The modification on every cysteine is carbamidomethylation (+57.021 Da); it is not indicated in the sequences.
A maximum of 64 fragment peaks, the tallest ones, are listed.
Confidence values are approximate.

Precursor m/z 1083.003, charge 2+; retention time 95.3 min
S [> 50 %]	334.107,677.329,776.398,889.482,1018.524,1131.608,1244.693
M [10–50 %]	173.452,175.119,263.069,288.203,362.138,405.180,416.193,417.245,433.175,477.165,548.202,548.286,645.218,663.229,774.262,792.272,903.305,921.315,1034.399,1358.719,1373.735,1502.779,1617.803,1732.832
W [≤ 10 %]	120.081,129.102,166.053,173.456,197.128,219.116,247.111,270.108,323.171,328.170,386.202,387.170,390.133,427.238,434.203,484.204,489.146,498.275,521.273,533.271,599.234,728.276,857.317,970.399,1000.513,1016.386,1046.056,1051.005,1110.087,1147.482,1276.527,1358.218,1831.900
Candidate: ADM(+15.99)VDDEELLELVEMEIR (very strong, 99%)
PTMs: oxidation on M3; Share of listed intensity explained: 86%; Cleavages seen: 15 of 17; From protein: Elongation factor Tu (tuf, A0AA86DX87); Location: 138-155; Organism: Sulfurospirillum multivorans; Observed mass: 2163.991 Da; Residues the ladder does not order: A1-M3
What each peak is: 175.119 -> y1+, 219.116 -> int. M(+15.99)V-CO, 247.111 -> int. M(+15.99)V, 263.069 -> int. DM(+15.99), 270.108 -> b3-CH4SO+, 288.203 -> y2+, 334.107 -> b3+, 362.138 -> int. DM(+15.99)V, 390.133 -> int. EME, 405.180 -> a4+, 417.245 -> y3+, 433.175 -> b4+, 477.165 -> int. DM(+15.99)VD, 484.204 -> b5-CH4SO+, 489.146 -> int. DDEE, 548.202 -> b5+, 548.286 -> y4+, 599.234 -> b6-CH4SO+, 645.218 -> b6-H2O+, 663.229 -> b6+, 677.329 -> y5+, 728.276 -> b7-CH4SO+, 774.262 -> b7-H2O+, 776.398 -> y6+, 792.272 -> b7+, 857.317 -> b8-CH4SO+, 889.482 -> y7+, 903.305 -> b8-H2O+, 921.315 -> b8+, 970.399 -> b9-CH4SO+, 1000.513 -> y8-H2O+, 1016.386 -> b9-H2O+, 1018.524 -> y8+, 1034.399 -> b9+, 1051.005 -> prec-CH4SO++, 1131.608 -> y9+, 1147.482 -> b10+, 1244.693 -> y10+, 1276.527 -> b11+, 1373.735 -> y11+, 1502.779 -> y12+, 1617.803 -> y13+, 1732.832 -> y14+, 1831.900 -> y15+

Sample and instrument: Species listed for the study: Sulfurospirillum multivorans and Sulfurospirillum cavolei NBRC 109482. Conditions of this sample: material: cells; extract: crude extract, short SDS gel cleanup. The digesting enzyme was trypsin. Spectra were acquired by HCD fragmentation; the instrument was Orbitrap Fusion.